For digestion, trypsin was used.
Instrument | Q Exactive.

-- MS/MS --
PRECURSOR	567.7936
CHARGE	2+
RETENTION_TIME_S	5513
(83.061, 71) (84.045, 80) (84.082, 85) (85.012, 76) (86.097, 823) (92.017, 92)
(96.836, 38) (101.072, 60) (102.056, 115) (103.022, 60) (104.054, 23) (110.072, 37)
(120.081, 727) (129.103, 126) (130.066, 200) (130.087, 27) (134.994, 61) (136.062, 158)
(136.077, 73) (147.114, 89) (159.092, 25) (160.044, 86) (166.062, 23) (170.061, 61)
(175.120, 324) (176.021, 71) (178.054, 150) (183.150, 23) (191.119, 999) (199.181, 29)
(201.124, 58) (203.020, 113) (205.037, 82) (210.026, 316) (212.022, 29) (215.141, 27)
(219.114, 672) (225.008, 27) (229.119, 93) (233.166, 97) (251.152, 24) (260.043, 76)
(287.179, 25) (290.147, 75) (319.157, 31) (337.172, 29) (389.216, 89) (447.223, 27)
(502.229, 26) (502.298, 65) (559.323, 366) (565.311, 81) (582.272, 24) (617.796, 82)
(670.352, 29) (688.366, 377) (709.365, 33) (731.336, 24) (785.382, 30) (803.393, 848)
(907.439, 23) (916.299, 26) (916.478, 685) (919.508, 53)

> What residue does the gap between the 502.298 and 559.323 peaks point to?
Gap: 57.025 | Match: glycine (G) | Residue mass: 57.021

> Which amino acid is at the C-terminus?
Arginine (R).

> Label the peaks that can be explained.
  175.120 y1 +R
  290.147 y2 +D
  389.216 y3 +V
  502.298 y4 +L
  559.323 y5 +G
  688.366 y6 +E
  803.393 y7 +D
  916.478 y8 +L
  219.114 b2 +AF
  447.223 b4 +LD
  670.352 y6-H2O
  785.382 y7-H2O
  191.119 a2
  201.124 internal LD-CO
  229.119 internal LD
  84.045 immonium E-H2O
  86.097 immonium L/I
  102.056 immonium E
  120.081 immonium F

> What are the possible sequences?
AFLDEGLVDR (prob. 99%)

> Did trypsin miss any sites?
None.